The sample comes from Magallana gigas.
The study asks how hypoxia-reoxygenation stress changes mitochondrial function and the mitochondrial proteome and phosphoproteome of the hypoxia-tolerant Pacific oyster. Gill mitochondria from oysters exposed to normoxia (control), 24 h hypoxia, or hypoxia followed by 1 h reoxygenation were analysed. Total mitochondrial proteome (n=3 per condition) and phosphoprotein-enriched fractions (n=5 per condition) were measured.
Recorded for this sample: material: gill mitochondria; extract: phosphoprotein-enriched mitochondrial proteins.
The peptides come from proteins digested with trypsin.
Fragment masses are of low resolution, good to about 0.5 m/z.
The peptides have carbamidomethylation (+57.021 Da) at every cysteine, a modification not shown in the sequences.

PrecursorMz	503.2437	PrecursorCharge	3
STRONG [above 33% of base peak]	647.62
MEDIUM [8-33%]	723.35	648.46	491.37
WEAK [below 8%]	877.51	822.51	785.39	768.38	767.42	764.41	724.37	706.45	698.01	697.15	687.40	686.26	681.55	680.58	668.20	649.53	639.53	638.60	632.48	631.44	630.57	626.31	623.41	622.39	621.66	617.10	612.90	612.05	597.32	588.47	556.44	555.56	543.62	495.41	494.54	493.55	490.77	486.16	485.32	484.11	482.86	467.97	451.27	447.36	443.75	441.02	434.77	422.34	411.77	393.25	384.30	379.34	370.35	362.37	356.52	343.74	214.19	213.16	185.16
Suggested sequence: EGQWNAVTEAFQK, probability 0.90
Modified residues: none
Mass error: -0.7 ppm
Intensity explained: 18%
Bonds covered: 4 of 12
Measured neutral mass: 1506.709 Da
Ions assigned:
ion	m/z
y6(2+)	362.37
b7-H2O(2+)	384.30
b7(2+)	393.25
y3	422.34
b8(2+)	443.75
y5	622.39
y5 iso1	623.41
b6	686.26
b6 iso1	687.40
y6	723.35
y6 iso1	724.37
b7-H2O	767.42